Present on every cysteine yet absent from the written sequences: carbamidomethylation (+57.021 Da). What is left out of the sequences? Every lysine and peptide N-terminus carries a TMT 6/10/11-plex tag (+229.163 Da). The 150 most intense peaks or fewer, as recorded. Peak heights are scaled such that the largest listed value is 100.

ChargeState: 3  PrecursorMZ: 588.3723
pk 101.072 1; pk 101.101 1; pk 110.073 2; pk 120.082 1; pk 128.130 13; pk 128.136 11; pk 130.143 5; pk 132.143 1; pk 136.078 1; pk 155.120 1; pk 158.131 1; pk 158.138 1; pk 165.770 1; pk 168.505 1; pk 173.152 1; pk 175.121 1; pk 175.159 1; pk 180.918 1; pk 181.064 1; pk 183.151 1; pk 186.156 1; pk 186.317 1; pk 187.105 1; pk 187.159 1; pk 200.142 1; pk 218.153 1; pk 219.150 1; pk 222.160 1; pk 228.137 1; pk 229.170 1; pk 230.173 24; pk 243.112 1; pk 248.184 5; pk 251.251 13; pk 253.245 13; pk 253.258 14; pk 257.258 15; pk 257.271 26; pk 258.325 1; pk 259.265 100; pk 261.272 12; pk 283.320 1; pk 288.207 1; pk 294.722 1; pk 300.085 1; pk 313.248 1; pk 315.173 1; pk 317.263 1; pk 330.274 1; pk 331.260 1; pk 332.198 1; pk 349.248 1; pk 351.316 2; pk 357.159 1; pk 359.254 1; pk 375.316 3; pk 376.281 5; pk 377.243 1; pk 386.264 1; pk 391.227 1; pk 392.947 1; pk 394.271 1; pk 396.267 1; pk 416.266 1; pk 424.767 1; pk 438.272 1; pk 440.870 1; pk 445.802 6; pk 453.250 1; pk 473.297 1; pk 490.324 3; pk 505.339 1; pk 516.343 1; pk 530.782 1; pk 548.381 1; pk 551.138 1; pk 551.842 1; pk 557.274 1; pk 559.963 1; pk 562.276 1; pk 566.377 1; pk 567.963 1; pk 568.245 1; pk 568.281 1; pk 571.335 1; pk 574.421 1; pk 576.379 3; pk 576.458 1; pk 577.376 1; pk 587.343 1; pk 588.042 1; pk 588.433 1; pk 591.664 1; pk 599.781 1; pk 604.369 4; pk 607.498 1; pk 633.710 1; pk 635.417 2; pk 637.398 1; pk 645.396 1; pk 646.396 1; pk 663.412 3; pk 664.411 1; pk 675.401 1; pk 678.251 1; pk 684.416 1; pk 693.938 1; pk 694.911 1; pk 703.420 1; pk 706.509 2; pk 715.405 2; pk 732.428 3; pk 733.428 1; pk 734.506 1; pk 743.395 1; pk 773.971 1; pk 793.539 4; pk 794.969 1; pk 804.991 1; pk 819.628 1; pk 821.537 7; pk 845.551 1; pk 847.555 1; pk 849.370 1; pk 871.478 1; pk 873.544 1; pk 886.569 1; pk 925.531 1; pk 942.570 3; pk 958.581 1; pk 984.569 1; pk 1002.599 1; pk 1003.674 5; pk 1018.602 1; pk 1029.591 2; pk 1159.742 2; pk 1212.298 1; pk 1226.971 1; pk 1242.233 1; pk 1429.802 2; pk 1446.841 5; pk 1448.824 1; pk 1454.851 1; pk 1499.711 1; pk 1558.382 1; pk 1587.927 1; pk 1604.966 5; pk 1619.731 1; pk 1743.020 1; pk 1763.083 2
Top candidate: FKSPLQNNK - 90%
Elemental formula: C72[13C]12H138N17[15N]3O20 | Precursor mass error: +13.6 ppm | Matched intensity: 25% | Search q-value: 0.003 | Order taken from the database: P4-L5
Peak assignments: 101.072 -> immonium Q, 120.082 -> immonium F, 128.130 -> tag reporter, 128.136 -> tag reporter, 130.143 -> tag reporter, 230.173 -> whole tag, 349.248 -> a1, 359.254 -> y1-NH3, 376.281 -> y1, 377.243 -> b1, 473.297 -> y2-NH3, 490.324 -> y2, 516.343 -> b5²⁺, 604.369 -> y3, 637.398 -> b7²⁺, 693.938 -> y8²⁺, 706.509 -> a2, 715.405 -> y4-NH3, 732.428 -> y4, 733.428 -> y4 13C, 734.506 -> b2, 793.539 -> a3, 821.537 -> b3, 942.570 -> y6, 1159.742 -> b6

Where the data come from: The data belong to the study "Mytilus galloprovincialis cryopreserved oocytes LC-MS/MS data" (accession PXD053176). Organism of origin: Mytilus galloprovincialis. enzyme=trypsin. Mass spectrometer used: LTQ Orbitrap Elite.